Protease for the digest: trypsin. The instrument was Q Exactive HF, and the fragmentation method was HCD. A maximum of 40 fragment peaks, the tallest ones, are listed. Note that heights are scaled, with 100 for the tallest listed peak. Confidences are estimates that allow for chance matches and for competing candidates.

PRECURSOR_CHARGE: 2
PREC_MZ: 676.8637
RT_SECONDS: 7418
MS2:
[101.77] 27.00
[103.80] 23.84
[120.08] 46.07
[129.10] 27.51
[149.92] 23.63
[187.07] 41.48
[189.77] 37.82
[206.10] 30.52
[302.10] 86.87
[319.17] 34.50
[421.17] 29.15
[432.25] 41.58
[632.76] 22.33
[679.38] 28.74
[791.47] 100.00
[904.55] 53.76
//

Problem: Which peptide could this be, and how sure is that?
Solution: DADFLLFVLSGR, confident

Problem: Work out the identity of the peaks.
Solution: Imm-F = 120.08 | b2 = 187.07 | b3 = 302.10 | y3 = 319.17 | y4 = 432.25 | y7 = 791.47 | y8 = 904.55

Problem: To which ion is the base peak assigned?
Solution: m/z 791.47: y7, the last 7 residues (LFVLSGR), charge 1+.

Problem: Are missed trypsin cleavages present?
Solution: Missed cleavages: none.